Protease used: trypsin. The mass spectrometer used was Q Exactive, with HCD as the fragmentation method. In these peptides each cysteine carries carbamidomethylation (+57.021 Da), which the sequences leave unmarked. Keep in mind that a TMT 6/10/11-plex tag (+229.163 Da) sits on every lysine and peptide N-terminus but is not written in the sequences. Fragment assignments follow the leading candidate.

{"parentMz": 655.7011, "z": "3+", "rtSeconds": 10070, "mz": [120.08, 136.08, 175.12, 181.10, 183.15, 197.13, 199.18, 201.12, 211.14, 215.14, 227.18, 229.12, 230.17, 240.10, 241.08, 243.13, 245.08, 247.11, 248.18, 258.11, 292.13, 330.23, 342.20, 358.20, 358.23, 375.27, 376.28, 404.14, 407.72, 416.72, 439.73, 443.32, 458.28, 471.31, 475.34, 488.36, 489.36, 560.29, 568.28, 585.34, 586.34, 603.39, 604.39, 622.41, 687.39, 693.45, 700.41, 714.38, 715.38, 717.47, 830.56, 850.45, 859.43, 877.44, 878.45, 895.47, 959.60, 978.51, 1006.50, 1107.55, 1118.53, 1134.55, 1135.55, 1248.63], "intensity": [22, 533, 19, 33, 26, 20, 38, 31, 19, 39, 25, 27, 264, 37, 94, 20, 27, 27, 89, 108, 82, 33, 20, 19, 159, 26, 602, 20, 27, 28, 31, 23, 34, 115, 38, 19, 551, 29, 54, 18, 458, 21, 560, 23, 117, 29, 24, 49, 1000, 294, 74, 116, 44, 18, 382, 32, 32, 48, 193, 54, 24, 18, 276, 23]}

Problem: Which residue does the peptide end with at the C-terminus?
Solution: Lysine [K].

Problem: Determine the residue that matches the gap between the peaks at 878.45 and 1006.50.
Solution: Between the peaks lies a gap of 128.05, matching glutamine (Q), for which the residue mass is 128.06.

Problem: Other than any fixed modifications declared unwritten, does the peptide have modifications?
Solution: Negative.

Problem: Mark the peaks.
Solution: y1+ +K 376.28 | y2+ +I 489.36 | y3+ +D 604.39 | y4+ +L 717.47 | y5+ +L 830.56 | y6+ +E 959.60 | b1+ +Q 358.23 | b2+ +L 471.31 | b3+ +D 586.34 | b4+ +E 715.38 | b5+ +Y 878.45 | b6+ +Q 1006.50 | b7+ +E 1135.55 | b8+ +L 1248.63 | b7-NH3+ 1118.53 | a1+ 330.23 | a2+ 443.32 | a4+ 687.39 | a5+ 850.45 | a6+ 978.51 | a7+ 1107.55 | int(LL-CO) 199.18 | int(LD-CO) 201.12 | int(EL-CO) 215.14 | int(LL) 227.18 | int(LD) 229.12 | int(QE-H2O) 240.10 | int(EL) 243.13 | int(DE) 245.08 | int(QE) 258.11 | int(YQ) 292.13 | int(LLD) 342.20 | imm Y 136.08 | tag ion 230.17

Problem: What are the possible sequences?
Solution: QLDEYQELLDIK, almost certain, 99%

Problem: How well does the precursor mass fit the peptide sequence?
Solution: The calculated value is m/z 655.7030, and the resulting error is -2.9 ppm.

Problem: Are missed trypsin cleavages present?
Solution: The peptide contains none.

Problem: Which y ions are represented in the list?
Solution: y1, y2, y3, y4, y5 and y6.

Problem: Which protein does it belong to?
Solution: Prelamin-A/C (LMNA, P02545), residues 355 to 366.